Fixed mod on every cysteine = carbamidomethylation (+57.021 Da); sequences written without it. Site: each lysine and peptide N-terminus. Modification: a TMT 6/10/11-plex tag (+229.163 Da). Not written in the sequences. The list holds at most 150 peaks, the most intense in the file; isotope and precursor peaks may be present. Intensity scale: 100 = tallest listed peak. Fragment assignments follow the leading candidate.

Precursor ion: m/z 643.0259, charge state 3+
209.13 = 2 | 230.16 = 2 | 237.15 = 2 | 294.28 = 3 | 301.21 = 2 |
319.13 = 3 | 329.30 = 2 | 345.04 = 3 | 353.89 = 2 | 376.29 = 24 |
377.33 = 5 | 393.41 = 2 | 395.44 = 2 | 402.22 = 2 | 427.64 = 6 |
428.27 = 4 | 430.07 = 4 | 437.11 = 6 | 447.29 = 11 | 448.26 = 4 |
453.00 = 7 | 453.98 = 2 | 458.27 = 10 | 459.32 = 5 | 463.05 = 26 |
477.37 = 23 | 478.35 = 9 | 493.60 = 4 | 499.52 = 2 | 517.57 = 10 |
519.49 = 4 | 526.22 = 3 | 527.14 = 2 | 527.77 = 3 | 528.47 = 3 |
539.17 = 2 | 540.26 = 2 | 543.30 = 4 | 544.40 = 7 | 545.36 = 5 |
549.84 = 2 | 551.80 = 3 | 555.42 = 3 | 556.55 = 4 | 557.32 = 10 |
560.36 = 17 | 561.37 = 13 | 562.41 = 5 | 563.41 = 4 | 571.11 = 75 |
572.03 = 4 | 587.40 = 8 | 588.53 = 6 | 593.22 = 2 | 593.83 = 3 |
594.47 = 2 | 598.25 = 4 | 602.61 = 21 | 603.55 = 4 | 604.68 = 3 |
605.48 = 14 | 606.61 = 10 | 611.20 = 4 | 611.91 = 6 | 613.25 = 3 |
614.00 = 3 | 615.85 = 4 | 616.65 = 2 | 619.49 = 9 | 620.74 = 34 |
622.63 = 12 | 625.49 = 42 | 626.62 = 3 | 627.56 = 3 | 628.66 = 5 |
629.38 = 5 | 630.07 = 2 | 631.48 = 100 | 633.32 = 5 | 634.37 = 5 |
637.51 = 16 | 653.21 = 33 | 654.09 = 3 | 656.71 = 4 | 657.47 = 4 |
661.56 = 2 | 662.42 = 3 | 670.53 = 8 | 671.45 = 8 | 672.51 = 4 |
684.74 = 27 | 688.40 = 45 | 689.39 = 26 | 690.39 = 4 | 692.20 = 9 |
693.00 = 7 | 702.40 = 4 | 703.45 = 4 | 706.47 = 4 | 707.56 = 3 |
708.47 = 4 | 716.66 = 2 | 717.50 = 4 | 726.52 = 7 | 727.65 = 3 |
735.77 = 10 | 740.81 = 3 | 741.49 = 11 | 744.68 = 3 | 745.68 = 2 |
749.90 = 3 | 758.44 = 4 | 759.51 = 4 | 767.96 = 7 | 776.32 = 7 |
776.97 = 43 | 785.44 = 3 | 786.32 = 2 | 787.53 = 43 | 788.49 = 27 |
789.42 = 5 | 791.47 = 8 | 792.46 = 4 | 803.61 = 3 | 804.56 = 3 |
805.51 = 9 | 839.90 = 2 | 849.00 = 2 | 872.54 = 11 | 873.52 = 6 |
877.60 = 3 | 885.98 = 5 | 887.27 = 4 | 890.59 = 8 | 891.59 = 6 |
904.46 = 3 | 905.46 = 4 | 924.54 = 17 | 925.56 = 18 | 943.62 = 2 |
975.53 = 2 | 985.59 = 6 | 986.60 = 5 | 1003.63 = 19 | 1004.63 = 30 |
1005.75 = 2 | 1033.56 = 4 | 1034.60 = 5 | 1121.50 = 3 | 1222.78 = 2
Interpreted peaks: 571.11 -> b8^2, 688.40 -> y6, 787.53 -> y7, 620.74 -> b9^2, 684.74 -> b10^2, 788.49 -> y7 isotope, 463.05 -> y8^2, 689.39 -> y6 isotope, 1003.63 -> b7, 924.54 -> y8, 560.36 -> y5, 872.54 -> b6-H2O, 447.29 -> y4, 735.77 -> y13^2, 458.27 -> b2, 890.59 -> b6, 873.52 -> b6-H2O isotope, 702.40 -> b4, 448.26 -> y4 isotope, 555.42 -> b3, 319.13 -> y3, 785.44 -> b5-H2O, 329.30 -> b1
Leading candidate: VEPFTSLHVQLQSGR
Posterior probability: 99%
Competing matches: none found
Modifications: only the fixed ones; Monoisotopic mass: 1926.0526 Da; Cleavages seen: 11 of 14; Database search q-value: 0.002; Precursor neutral mass: 1926.056 Da; Residues the ladder does not order: T5-S6, S13-R15

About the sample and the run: Species sampled: Homo sapiens. For digestion, trypsin was used. Peptides were fragmented with CID and the spectra were recorded on Orbitrap Fusion Lumos. MS2 resolution: low (0.5 m/z tolerance).